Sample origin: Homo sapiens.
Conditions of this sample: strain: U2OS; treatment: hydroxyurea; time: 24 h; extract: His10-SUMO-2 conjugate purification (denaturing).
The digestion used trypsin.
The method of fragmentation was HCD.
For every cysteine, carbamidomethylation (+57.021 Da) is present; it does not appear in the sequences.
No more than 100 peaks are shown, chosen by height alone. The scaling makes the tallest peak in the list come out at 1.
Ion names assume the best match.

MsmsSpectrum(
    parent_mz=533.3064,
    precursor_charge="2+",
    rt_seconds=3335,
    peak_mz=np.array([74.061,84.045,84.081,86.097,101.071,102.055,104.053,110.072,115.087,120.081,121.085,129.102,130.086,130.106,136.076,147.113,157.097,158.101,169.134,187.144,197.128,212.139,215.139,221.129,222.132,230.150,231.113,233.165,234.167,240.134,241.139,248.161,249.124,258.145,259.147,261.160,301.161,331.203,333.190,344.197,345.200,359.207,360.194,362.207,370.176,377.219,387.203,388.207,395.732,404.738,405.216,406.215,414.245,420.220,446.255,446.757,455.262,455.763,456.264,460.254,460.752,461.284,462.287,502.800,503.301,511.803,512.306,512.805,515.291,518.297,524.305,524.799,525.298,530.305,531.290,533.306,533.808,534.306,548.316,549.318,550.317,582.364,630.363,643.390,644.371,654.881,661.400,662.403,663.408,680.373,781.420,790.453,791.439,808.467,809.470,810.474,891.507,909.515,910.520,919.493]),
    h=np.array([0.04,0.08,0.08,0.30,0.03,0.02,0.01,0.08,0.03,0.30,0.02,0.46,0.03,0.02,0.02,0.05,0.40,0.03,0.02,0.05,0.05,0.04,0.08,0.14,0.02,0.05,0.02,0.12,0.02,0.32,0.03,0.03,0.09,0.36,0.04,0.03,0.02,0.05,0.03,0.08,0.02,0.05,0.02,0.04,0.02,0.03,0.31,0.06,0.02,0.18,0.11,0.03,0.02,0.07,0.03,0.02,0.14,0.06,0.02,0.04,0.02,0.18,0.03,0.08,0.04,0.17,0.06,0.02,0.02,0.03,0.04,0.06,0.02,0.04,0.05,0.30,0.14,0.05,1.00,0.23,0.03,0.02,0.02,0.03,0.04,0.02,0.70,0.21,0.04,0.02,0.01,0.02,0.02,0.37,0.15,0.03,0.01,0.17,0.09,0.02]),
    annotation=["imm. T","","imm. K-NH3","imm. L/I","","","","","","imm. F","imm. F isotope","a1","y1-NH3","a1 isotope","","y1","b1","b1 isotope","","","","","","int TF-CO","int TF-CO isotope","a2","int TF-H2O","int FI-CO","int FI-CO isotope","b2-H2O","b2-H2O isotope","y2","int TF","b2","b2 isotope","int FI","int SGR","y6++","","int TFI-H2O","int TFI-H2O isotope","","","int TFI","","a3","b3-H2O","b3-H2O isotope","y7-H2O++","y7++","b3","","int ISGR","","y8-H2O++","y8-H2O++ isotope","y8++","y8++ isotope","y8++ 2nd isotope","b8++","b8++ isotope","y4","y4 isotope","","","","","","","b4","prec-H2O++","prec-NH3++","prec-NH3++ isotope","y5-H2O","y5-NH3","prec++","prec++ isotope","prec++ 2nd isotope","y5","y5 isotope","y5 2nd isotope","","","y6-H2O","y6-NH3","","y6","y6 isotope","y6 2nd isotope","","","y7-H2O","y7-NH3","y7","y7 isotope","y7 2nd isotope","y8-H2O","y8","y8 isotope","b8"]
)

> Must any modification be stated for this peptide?
Affirmative: carbamylation on the N-terminus.

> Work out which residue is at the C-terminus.
It is lysine (K).

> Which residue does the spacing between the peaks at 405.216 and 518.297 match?
Peak-to-peak difference 113.081; matches leucine or isoleucine (L/I), residue mass 113.084.

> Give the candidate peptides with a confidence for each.
[Carbamyl]-LTFISGRTK
Est. probability: 99%

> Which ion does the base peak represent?
m/z 548.316 is y5: the last 5 residues (SGRTK), charge 1+.

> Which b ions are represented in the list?
b1, b2, b3, b4 and b8.

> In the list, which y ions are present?
y1, y2, y4, y5, y6, y7 and y8.

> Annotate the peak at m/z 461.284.
Peak m/z 461.284 -> y4: the last 4 residues (GRTK), charge 1+.